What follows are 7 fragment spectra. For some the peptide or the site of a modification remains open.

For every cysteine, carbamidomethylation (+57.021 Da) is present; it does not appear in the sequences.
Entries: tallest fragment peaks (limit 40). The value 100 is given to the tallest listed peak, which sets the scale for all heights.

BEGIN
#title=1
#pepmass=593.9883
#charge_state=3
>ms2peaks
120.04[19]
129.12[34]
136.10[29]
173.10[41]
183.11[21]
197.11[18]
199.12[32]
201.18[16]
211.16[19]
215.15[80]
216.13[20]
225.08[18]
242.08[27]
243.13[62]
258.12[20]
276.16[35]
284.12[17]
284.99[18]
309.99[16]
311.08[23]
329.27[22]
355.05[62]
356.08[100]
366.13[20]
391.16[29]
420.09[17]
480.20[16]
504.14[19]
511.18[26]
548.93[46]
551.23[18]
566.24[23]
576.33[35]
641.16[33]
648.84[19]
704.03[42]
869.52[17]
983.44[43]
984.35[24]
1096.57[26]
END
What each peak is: {"b3": 356.08, "a2": 215.15, "b2": 243.13, "y9 2+": 548.93, "y8": 983.44, "y12-H2O 2+": 704.03, "y2": 276.16, "y1-H2O": 129.12, "y5": 641.16, "y3": 391.16, "y9": 1096.57, "y8 iso1": 984.35, "y9 3+": 366.13, "y2-H2O": 258.12, "y4": 504.14, "y11 2+": 648.84, "b2-H2O": 225.08, "y14 3+": 551.23, "y7": 869.52}
First choice: ELIQSIINDIHLN(+0.98)EK
P(correct): 0.99
Other contenders: none in contention

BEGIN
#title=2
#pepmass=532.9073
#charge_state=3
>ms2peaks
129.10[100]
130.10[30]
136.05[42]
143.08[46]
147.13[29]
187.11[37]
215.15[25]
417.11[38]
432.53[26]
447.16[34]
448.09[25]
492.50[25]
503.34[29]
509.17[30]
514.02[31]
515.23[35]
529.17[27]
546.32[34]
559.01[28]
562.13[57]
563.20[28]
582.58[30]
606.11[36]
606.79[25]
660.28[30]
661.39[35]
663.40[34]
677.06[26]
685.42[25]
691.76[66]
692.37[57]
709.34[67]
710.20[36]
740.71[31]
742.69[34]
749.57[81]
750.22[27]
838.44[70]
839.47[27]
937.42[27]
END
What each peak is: {"y1-H2O": 129.10, "y12 2+": 749.57, "y6": 838.44, "y5": 709.34, "y11 2+": 691.76, "immonium Y": 136.05, "a2": 187.11, "y5 iso1": 710.20, "y9 2+": 606.11, "y4": 546.32, "y10 2+": 663.40, "b6": 660.28, "y1": 147.13, "y7": 937.42, "y6 iso1": 839.47, "b5-NH3": 529.17, "b2": 215.15}
First choice: VN(+0.98)GNCNVEYENRK
P(correct): 0.98
Other contenders: none in contention

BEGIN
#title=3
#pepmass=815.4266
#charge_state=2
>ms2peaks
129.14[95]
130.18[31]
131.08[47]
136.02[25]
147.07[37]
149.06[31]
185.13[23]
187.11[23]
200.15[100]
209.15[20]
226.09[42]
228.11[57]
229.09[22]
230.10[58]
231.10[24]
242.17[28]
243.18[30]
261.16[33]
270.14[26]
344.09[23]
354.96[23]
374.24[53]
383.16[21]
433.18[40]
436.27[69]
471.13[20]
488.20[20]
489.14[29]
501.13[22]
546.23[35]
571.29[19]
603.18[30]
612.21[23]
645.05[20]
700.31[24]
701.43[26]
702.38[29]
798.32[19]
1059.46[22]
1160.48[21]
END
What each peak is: {"a2": 200.15, "y1-H2O": 129.14, "b2": 228.11, "y3": 374.24, "y1": 147.07, "y5": 603.18, "y6": 702.38, "y4": 489.14, "y2-H2O": 242.17, "b6": 700.31, "y9": 1059.46, "y10": 1160.48, "y11 2+": 645.05, "y4-H2O": 471.13, "b5": 571.29}
First choice: NLNKTEIDVNN(+0.98)NIK
P(correct): 0.65
Other contenders: NLNKTEIDVN(+0.98)NNIK, 0.30

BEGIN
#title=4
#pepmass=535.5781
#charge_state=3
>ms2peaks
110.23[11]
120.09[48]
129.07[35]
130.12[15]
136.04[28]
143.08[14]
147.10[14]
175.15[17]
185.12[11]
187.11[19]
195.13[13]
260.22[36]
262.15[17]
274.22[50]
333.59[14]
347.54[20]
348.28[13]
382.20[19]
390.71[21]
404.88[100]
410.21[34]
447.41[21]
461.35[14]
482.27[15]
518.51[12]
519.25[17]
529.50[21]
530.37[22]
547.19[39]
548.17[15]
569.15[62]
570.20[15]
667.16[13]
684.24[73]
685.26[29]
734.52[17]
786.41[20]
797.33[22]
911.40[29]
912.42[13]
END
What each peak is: {"b7 2+": 404.88, "y6": 684.24, "y5": 569.15, "b5 2+": 274.22, "immonium F": 120.09, "b5": 547.19, "b4": 410.21, "y8": 911.40, "y6 iso1": 685.26, "immonium Y": 136.04, "y7": 797.33, "b6 2+": 347.54, "a4": 382.20, "y13 2+": 734.52, "y2": 262.15, "y1": 175.15, "y4": 482.27, "y5 iso1": 570.20, "b5 iso1": 548.17, "b8 2+": 461.35, "y8 iso1": 912.42, "b2": 195.13}
First choice: HGSQHFNIN(+0.98)SYGSR
P(correct): 0.99
Other contenders: none in contention

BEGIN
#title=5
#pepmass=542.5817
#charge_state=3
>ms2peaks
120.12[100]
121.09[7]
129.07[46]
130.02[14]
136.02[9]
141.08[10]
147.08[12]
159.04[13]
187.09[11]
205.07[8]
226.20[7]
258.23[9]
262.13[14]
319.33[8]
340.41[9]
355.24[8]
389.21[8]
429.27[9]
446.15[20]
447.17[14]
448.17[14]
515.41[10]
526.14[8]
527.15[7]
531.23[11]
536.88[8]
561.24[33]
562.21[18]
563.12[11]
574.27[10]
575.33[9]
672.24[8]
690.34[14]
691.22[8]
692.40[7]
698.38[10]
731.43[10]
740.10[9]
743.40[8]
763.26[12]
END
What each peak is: {"immonium F": 120.12, "y1-H2O": 129.07, "y5 or b5": 561.24, "y4": 446.15, "y6 or b6-H2O": 690.34, "y1": 147.08, "b2-H2O": 187.09, "y13 2+ or b13 2+": 740.10, "b4-H2O or y4-NH3": 429.27, "p-H2O 3+": 536.88, "y3": 389.21, "b2": 205.07, "y6-H2O": 672.24}
First choice: FGNKNFNNEN(+0.98)GNQK
P(correct): 0.90
Other contenders: none in contention

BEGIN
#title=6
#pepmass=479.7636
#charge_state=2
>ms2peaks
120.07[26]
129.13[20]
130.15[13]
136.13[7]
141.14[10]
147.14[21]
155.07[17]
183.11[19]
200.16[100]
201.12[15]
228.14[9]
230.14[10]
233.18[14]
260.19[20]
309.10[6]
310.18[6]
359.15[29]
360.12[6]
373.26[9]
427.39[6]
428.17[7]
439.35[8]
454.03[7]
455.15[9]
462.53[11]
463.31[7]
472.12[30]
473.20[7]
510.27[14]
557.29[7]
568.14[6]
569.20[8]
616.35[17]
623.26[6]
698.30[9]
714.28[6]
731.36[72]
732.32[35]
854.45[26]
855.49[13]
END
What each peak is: {"a2": 200.16, "y6": 731.36, "y6 iso1": 732.32, "y1": 147.14, "y1-H2O": 129.13, "y2": 260.19, "y5": 616.35, "b2": 228.14, "y3": 373.26, "b5-NH3": 569.20, "b5-H2O": 568.14, "y6-NH3": 714.28}
First choice: NIN(+0.98)NQ(+0.98)LIK
P(correct): 0.50
Other contenders: NIN(+0.98)N(+0.98)QLIK, 0.45

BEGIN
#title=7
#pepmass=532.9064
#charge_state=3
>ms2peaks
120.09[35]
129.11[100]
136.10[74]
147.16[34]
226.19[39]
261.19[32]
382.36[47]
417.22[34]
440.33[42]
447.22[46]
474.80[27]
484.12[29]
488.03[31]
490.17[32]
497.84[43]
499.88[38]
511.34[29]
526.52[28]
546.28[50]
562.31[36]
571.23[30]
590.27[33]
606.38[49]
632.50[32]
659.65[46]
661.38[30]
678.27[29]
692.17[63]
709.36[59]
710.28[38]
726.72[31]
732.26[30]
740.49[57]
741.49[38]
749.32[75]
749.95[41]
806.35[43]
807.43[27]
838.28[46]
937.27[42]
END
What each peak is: {"y1-H2O": 129.11, "y12 2+": 749.32, "immonium Y": 136.10, "y11 2+": 692.17, "y5": 709.36, "y4 or b5": 546.28, "y9 2+": 606.38, "y6": 838.28, "y7": 937.27, "y3": 417.22, "y1": 147.16, "y8 2+ or b9 2+": 526.52}
First choice: VN(+0.98)GNCNVEYENRK
P(correct): 0.70
Other contenders: VNGN(+0.98)CNVEYENRK, 0.20; VNGNCN(+0.98)VEYENRK, 0.05

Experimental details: Sample from Plasmodium berghei anka. Expect fragment mass errors of up to 0.5 m/z.